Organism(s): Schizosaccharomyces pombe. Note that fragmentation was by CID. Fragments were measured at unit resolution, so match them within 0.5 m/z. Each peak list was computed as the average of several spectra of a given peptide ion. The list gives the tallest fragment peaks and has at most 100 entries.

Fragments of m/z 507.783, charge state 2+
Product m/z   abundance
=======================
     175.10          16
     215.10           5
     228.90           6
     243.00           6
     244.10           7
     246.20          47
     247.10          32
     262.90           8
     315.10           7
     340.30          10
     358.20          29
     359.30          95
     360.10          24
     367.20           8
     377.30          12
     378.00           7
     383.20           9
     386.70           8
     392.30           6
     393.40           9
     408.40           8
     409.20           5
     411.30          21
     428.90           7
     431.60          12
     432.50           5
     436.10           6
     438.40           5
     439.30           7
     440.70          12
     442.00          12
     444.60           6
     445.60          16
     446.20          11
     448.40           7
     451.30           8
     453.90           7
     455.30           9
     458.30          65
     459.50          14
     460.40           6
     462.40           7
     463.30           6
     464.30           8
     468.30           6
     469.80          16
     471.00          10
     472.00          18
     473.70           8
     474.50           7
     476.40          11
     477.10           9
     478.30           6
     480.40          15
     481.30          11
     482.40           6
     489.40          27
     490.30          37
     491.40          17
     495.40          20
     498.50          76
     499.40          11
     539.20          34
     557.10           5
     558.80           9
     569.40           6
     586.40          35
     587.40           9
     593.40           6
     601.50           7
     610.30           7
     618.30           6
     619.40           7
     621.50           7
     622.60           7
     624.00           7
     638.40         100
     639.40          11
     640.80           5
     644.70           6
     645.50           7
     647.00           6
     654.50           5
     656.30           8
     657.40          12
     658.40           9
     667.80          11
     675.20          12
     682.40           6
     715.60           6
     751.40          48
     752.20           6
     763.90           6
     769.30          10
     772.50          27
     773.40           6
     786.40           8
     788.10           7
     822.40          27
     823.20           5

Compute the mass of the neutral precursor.
Evaluating 2 × (m/z − 1.00728) gives 1013.551 Da.

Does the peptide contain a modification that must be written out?
No modifications to list.

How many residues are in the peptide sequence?
Length: 9 residues.

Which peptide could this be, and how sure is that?
1) EIDAQVLAR (prob. 99%)

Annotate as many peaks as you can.
y_1 175.10 | y_2 246.20 | b_3 358.20 | y_3 359.30 | y_3 M+1 360.10 | b_4-H2O 411.30 | y_4 458.30 | precursor-H2O²⁺ 498.50 | b_5-H2O 539.20 | y_5-NH3 569.40 | y_5 586.40 | y_5 M+1 587.40 | b_6-H2O 638.40 | b_6-H2O M+1 639.40 | b_6 656.30 | y_6 657.40 | b_7-H2O 751.40 | y_7 772.50 | y_7 M+1 773.40 | b_8-H2O 822.40

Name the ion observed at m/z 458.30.
m/z: 458.30 | Ion: y_4 | Description: the last 4 residues (VLAR), charge 1+

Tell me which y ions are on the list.
y1, y2, y3, y4, y5, y6 and y7.